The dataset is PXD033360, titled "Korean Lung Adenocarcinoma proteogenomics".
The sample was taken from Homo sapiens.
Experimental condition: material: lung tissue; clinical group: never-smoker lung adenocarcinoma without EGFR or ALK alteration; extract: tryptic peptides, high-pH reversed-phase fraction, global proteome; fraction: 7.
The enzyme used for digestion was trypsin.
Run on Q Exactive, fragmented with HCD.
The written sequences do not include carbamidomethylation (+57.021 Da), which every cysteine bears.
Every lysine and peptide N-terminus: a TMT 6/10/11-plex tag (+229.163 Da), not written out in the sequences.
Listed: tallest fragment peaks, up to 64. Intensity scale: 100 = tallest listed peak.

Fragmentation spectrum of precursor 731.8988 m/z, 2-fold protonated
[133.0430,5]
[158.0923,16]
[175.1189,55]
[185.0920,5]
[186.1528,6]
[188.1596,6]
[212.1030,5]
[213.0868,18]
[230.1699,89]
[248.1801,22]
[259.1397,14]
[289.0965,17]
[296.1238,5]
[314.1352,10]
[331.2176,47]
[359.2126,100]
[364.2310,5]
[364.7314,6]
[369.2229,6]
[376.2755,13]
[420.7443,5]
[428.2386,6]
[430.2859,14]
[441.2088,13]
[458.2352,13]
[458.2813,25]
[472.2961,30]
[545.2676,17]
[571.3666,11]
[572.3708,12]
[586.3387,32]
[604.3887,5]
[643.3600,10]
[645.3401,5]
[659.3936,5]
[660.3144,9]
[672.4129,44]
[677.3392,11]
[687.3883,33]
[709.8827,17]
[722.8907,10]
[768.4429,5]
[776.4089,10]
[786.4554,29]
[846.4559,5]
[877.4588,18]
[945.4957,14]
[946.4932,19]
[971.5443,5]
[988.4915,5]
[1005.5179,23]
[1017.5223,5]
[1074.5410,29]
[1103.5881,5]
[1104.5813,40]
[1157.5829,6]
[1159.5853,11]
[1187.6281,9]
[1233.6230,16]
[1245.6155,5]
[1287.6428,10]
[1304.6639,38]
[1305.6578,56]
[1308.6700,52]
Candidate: EVQTVCAGLTR (0.99)
Chemical formula: C58[13C]4H108N17[15N]O20S
Precursor mass error: +1.2 ppm
Share of listed intensity explained: 57%
Bonds covered: 10 of 10
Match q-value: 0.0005
Neutral mass: 1461.783 Da
Marked peaks: {"175.12": "y1", "677.34": "y6", "776.41": "y7", "877.46": "y8", "1005.52": "y9", "1104.58": "y10", "359.21": "b1", "458.28": "b2", "586.34": "b3", "687.39": "b4", "786.46": "b5", "946.49": "b6", "1017.52": "b7", "1074.54": "b8", "1187.63": "b9", "158.09": "y1-NH3", "259.14": "y2-NH3", "660.31": "y6-NH3", "988.49": "y9-NH3", "768.44": "b5-H2O", "331.22": "a1", "430.29": "a2", "659.39": "a4", "722.89": "prec-H2O^2+", "289.10": "int CAG", "133.04": "immonium C(cam)", "230.17": "intact tag"}